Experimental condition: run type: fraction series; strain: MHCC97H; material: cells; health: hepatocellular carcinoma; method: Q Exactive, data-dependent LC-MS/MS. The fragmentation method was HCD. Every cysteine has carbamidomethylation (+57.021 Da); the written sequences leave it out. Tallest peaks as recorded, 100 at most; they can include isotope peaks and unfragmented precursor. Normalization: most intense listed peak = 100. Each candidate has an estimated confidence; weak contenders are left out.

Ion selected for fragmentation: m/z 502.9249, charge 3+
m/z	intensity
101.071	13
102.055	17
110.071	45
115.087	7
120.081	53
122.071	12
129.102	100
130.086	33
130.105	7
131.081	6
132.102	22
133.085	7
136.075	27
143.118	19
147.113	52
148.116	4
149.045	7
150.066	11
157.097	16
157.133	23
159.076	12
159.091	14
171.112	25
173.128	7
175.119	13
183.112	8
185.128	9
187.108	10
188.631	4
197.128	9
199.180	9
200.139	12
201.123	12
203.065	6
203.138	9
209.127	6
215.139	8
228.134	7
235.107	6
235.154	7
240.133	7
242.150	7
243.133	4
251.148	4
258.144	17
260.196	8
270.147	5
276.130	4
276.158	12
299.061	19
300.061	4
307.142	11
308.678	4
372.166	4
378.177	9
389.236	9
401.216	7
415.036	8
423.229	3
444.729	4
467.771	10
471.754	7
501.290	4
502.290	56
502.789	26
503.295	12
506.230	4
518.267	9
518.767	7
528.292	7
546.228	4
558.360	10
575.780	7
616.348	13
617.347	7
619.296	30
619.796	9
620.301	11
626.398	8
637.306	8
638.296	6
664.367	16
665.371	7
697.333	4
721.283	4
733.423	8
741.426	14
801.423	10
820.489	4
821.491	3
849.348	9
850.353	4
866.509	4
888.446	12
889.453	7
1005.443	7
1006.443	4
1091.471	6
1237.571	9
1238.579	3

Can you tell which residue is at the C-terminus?
The residue is lysine (K).

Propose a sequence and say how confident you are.
LGVSN[Deamidated]FSHFQIEK (confidence 0.99)

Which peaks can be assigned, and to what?
147.113 y1, 276.158 y2, 389.236 y3, 664.367 y5, 801.423 y6, 401.216 y6++, 888.446 y7, 444.729 y7++, 518.267 y8++, 575.780 y9++, 1237.571 y10, 697.333 y12++, 171.112 b2, 619.296 b6, 129.102 y1-H2O, 130.086 y1-NH3, 258.144 y2-H2O, 143.118 a2, 372.166 int(FSH), 101.071 imm(Q), 102.055 imm(E), 110.071 imm(H), 120.081 imm(F), 130.105 y1-H2O isotope, 148.116 y1 isotope, 518.767 y8++ isotope, 620.301 b6 isotope, 665.371 y5 isotope, 889.453 y7 isotope, 1238.579 y10 isotope